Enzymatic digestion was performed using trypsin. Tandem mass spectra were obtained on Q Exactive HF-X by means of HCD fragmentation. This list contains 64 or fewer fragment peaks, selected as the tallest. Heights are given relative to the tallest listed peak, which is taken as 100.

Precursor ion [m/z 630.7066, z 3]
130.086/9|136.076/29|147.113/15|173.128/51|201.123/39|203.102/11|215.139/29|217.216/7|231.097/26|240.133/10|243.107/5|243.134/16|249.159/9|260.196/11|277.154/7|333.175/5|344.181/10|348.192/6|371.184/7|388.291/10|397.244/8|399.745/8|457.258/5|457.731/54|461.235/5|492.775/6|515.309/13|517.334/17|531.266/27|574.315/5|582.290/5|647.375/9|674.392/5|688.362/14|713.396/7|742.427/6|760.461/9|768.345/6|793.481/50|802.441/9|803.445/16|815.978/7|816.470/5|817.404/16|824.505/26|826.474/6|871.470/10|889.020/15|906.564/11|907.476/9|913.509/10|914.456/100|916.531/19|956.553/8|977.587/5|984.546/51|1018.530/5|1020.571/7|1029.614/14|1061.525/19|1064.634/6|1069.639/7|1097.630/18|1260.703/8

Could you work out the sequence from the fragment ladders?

The precursor appears at m/z 630.7066 with charge 3+; its neutral mass is 1889.098 Da.

y series | from C-terminus | start H2O + H+ (19.018):
y1 147.113: +128.095 = K
y2 260.196: +113.083 = L/I
y3 388.291: +128.095 = K
y4 517.334: +129.043 = E
y6 793.481: +276.147 = a gap (could be L/I + Y, in either order)
y7 906.564: +113.083 = L/I
y9 1064.634: +158.070 = a gap (could be A + S, or G + T, in either order)
Last y ion to MH+: 825.47 = an unread stretch

b series from the N-terminal end, starting value H+ (1.007):
b2 243.134: +242.127 = a gap (could be E + L/I, or K + N, in either order)
b? 713.396: +470.262 = an unread stretch
b? 826.474: +113.078 = L/I
b? 913.509: +87.035 = S
b? 984.546: +71.037 = A
b? 1097.630: +113.084 = L/I
b? 1260.703: +163.073 = Y

Across the two ladders, b 1260.703 to the complement of y 517.334: 113.08 = L/I

Reading, N- to C-terminus: <gap 242.127><gap 470.262>LSALYLEKLK (unresolved stretches are given as masses). L stands for leucine or isoleucine, which have the same mass.

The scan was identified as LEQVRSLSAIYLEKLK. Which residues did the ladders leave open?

242.127 Da is LE, whose residues add up to 242.127.
470.262 Da is QVRS, whose residues add up to 470.260.
Peptide mass: 1889.099 Da (calculated).

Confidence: 99%
Ion assignments:
* 130.09 = y1-NH3
* 136.08 = immonium Y
* 147.11 = y1
* 215.14 = a2
* 243.13 = b2
* 260.20 = y2
* 348.19 = b6-H2O++
* 388.29 = y3
* 397.24 = y6++
* 457.26 = b8++
* 492.78 = b9++
* 517.33 = y4
* 713.40 = b6
* 760.46 = y13++
* 793.48 = y6
* 815.98 = y14-NH3++
* 826.47 = b7
* 889.02 = y15++
* 906.56 = y7
* 913.51 = b8
* 956.55 = a9
* 984.55 = b9
* 1064.63 = y9
* 1069.64 = a10
* 1097.63 = b10
* 1260.70 = b11